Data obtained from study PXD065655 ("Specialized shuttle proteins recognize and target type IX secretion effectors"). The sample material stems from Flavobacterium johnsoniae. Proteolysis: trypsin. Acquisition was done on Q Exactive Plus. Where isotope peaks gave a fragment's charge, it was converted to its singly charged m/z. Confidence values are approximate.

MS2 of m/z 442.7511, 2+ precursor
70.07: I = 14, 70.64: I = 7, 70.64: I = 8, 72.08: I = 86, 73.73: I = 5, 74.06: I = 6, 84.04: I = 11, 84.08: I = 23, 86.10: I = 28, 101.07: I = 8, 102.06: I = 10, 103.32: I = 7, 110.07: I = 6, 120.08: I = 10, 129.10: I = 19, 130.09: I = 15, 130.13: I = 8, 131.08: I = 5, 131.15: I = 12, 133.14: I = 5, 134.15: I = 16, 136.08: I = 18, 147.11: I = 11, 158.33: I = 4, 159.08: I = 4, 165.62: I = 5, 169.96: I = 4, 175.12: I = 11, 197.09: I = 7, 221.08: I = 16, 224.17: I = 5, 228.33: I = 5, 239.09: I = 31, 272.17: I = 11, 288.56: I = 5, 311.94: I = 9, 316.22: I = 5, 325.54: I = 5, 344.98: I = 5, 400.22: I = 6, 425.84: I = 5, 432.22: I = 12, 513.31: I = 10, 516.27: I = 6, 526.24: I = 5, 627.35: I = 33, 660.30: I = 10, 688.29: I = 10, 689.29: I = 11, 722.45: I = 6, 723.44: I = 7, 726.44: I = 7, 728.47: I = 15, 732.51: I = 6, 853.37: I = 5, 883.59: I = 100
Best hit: ASVNIQPR
Assignment confidence: 0.99
Chemical formula: C37H65N13O12
Monoisotopic mass: 883.4876 Da
Precursor error: +0.1 ppm
Matched intensity: 31%
Cleavages seen: 5 of 7
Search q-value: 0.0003
What each peak is: {"y1": 175.12, "y2": 272.17, "y4": 513.31, "y5": 627.35, "b2": 159.08, "a2": 131.08, "imm(P)": 70.07, "imm(V)": 72.08, "imm(Q-NH3)": 84.04, "imm(L/I)": 86.10, "imm(Q)": 101.07}